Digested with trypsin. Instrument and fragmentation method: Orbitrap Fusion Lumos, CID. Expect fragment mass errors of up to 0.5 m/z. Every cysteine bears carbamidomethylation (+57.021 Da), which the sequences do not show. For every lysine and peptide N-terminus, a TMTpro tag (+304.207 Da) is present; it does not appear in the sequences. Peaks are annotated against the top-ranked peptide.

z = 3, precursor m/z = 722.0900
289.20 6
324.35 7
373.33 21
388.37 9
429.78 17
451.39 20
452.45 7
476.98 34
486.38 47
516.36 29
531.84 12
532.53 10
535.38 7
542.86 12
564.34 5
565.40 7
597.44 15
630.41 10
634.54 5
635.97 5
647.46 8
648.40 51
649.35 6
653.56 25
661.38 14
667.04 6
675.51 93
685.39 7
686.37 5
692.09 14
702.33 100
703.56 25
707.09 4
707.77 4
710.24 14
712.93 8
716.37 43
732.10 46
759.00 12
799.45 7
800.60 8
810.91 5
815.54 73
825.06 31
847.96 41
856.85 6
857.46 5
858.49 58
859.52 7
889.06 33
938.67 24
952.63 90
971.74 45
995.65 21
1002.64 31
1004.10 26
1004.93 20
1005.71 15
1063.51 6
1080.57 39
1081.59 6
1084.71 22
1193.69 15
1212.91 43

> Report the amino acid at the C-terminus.
Arginine, R.

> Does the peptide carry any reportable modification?
None.

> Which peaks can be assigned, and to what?
289.20 = y2; 373.33 = b4^2+; 388.37 = y3; 429.78 = b5^2+; 476.98 = y7^2+; 516.36 = y4; 535.38 = b2; 542.86 = b7^2+; 597.44 = y9^2+; 630.41 = b3-H2O; 648.40 = b3; 649.35 = b3 13C; 675.51 = b9^2+; 685.39 = y5-NH3; 702.33 = y5; 710.24 = y11^2+; 716.37 = precursor-H2O^3+; 732.10 = b10^2+; 759.00 = y12^2+; 815.54 = y6; 825.06 = b11^2+; 858.49 = b5; 859.52 = b5 13C; 889.06 = b12^2+; 938.67 = b13^2+; 952.63 = y7; 971.74 = b6; 995.65 = b14^2+; 1080.57 = y8; 1081.59 = y8 13C; 1084.71 = b7; 1193.69 = y9; 1212.91 = b8

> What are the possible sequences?
ETLPLLLQHLWQVNR (almost certain, 99%)

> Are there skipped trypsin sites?
None.

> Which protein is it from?
MMS19 nucleotide excision repair protein homolog (MMS19, Q96T76), residues 571 to 585.

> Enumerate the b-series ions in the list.
b2, b3, b4, b5, b6, b7, b8, b9, b10, b11, b12, b13 and b14.